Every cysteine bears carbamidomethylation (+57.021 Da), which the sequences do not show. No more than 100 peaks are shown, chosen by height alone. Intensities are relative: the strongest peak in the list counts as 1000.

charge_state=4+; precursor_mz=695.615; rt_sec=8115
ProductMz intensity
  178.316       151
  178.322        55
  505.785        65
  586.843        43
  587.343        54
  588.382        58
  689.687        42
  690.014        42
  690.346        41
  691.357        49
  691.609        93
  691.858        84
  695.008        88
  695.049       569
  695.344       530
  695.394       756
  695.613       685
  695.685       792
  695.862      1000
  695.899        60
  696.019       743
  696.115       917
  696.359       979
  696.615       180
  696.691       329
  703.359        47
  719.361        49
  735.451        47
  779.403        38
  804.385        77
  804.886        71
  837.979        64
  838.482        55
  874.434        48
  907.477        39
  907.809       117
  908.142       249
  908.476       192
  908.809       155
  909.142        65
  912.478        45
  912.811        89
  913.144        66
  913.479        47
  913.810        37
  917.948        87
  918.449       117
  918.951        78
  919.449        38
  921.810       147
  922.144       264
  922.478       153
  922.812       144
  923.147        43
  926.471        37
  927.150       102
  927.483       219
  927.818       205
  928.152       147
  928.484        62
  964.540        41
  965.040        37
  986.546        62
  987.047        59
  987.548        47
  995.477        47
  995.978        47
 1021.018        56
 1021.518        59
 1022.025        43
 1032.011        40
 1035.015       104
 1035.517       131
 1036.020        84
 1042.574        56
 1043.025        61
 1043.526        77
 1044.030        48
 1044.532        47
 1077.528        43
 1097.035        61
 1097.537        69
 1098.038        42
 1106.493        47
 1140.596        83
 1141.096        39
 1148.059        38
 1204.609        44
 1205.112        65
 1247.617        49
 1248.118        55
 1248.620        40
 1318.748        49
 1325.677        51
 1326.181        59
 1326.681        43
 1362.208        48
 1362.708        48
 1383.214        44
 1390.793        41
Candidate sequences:
1) RISITFGGINLEDIKAPECFEIEK (prob. 0.99)
Modifications: only the fixed ones | Chemical formula: C124H199N31O39S | Bond coverage: 9 of 23 | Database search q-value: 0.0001 | Measured neutral mass: 2778.431 Da | Stretches of unproven order: R1-I2, S3-T5, G7-L11, D13-K15, A16-E18, C19-E21, I22-E23
Fragment assignments: b11²⁺ at 586.84; b11²⁺ M+1 at 587.34; c5 at 588.38; parent-NH3⁴⁺ at 691.36; parent-NH3⁴⁺ M+1 at 691.61; parent-NH3⁴⁺ M+2 at 691.86; parent⁴⁺ at 695.61; parent⁴⁺ M+1 at 695.86; parent⁴⁺ M+2 at 696.12; c6 at 735.45; y13²⁺ at 804.39; y13²⁺ M+1 at 804.89; c15²⁺ at 837.98; c15²⁺ M+1 at 838.48; parent³⁺ at 927.15; parent³⁺ M+1 at 927.48; parent³⁺ M+2 at 927.82; parent³⁺ M+3 at 928.15; c18²⁺ at 986.55; c18²⁺ M+1 at 987.05; c18²⁺ M+2 at 987.55; b10-NH3 at 1042.57; z19²⁺ at 1097.04; z19²⁺ M+1 at 1097.54; z19²⁺ M+2 at 1098.04; z9 at 1106.49; c21²⁺ at 1204.61; c21²⁺ M+1 at 1205.11; z22²⁺ at 1247.62; z22²⁺ M+1 at 1248.12; z22²⁺ M+2 at 1248.62; c12 at 1318.75; c23²⁺ at 1325.68; c23²⁺ M+1 at 1326.18; c23²⁺ M+2 at 1326.68

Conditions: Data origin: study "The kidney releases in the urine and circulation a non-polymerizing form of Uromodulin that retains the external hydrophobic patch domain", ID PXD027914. Sample details: organism: Homo sapiens; method: Orbitrap Fusion Lumos, trypsin digest, EThcD. The proteins underwent trypsin digestion. Fragmentation = EThcD.